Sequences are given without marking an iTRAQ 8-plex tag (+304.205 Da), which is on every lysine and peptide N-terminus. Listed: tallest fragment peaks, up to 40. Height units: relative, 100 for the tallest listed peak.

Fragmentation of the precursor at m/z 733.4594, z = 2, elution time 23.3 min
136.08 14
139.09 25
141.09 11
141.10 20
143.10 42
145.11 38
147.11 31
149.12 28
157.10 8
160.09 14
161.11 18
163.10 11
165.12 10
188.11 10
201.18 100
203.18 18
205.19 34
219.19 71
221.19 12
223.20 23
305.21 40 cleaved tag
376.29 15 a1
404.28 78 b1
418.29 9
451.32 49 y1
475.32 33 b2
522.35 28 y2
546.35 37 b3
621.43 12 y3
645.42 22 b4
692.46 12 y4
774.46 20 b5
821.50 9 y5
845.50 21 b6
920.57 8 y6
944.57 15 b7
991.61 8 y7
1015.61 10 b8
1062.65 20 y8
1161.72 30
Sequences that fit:
- VAAVEAVAK (confident)
Mods: only the fixed ones
Error: -5.7 ppm
Precursor neutral mass: 1464.904 Da
Residues whose order the peaks leave open: none

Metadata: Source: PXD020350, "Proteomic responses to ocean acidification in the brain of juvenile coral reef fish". Material from Acanthochromis polyacanthus was analysed. Experimental condition: material: whole brain; time: juvenile, 5 weeks old; extract: protein, tryptic peptides, SCX fractionated; mixed channels: control and elevated CO2 (short-term, long-term, inter-generational) for sensitive and tolerant parental phenotypes. Digest: trypsin. For these measurements the instrument was Q Exactive HF.